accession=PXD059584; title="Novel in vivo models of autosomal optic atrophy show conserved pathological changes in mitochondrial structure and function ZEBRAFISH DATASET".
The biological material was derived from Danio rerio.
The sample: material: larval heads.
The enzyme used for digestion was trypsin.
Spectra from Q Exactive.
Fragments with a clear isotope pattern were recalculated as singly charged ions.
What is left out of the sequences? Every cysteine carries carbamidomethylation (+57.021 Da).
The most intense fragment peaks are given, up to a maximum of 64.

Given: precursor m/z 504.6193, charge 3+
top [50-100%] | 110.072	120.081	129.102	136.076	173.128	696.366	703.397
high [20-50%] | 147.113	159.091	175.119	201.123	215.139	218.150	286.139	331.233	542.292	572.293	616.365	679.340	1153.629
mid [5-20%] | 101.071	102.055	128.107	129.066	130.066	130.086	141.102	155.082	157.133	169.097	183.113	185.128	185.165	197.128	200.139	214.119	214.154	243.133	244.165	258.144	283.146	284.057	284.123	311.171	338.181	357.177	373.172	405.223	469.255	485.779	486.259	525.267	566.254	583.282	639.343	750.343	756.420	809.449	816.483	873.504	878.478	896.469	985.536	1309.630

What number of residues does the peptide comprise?
A total of 15 residues.

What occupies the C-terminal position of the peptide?
Lysine, i.e. K.

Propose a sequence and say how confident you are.
IKGENPGLSIGDIAK (99%)

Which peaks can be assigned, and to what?
Imm-E 102.06 | y1-H2O 129.10 | y1-NH3 130.09 | b3-H2O 2+ 141.10 | y1 147.11 | y2-H2O 200.14 | y2-NH3 201.12 | y2 218.15 | internal GLS 258.14 | internal IGD 286.14 | b6-H2O 2+ 311.17 | y3 331.23 | internal GDIA 357.18 | internal SIGD 373.17 | y10 2+ 485.78 | y5-NH3 486.26 | b5-NH3 525.27 | b5 542.29 | y6 616.37 | b6 639.34 | b7-NH3 679.34 | b7 696.37 | y7 703.40 | p 2+ 756.42 | b8 809.45 | y8 816.48 | y9 873.50 | b9-H2O 878.48

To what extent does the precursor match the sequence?
The deviation from the calculated m/z of 504.6191 is +0.4 ppm.

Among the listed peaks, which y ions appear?
y1, y2, y3, y6, y7, y8, y9 and y10.

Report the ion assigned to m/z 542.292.
m/z 542.292 is b5: the first 5 residues (IKGEN), charge 1+.